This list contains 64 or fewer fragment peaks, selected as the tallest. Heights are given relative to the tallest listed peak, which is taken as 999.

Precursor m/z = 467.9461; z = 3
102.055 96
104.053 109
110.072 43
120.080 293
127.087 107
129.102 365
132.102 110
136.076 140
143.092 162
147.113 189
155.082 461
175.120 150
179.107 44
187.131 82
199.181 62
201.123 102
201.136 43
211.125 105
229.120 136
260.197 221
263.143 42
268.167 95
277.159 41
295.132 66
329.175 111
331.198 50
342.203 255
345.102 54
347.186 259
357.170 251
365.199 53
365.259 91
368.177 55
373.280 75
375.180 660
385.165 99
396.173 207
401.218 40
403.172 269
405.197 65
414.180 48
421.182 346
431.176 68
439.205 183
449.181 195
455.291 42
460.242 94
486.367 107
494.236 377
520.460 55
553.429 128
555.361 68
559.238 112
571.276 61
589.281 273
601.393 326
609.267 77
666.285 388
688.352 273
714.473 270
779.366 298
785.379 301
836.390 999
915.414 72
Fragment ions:
y1-H2O: 129.102
y5: 601.393
b5: 589.281
b6: 688.352
y6: 714.473
y2: 260.197
y1: 147.113
y4: 486.367
immonium E: 102.055
b4: 460.242
y3: 373.280
b5-H2O: 571.276
b3: 331.198
b7^2: 401.218
Top hit: KTTEEVLDLILK
Reliability: 0.99
Monoisotopic mass: 1400.8126 Da
Share of listed intensity explained: 22%

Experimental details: Digestion of the proteins employed trypsin.